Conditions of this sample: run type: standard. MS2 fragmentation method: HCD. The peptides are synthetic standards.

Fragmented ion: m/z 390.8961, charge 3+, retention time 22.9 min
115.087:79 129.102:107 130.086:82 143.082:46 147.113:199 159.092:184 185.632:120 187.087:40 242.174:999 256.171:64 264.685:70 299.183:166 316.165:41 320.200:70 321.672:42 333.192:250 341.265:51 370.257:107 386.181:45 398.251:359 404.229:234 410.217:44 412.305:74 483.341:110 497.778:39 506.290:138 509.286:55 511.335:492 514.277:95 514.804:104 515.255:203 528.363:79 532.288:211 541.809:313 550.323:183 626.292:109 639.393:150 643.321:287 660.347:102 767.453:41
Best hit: AARVIQQAWK - very strong
Modified residues: none
Molecular formula: C53H87N17O13
Order taken from the database: none
Peaks accounted for:
147.113	y1
333.192	y2
404.229	y3
532.288	y4
660.347	y5
514.804	y8^2+
550.323	y9^2+
143.082	b2
299.183	b3
398.251	b4
511.335	b5
256.171	b5^2+
639.393	b6
320.200	b6^2+
767.453	b7
129.102	y1-H2O
130.086	y1-NH3
316.165	y2-NH3
514.277	y4-H2O
643.321	y5-NH3
506.290	y8-NH3^2+
541.809	y9-NH3^2+
115.087	a2
370.257	a4
483.341	a5
386.181	int QAW
159.092	imm(W)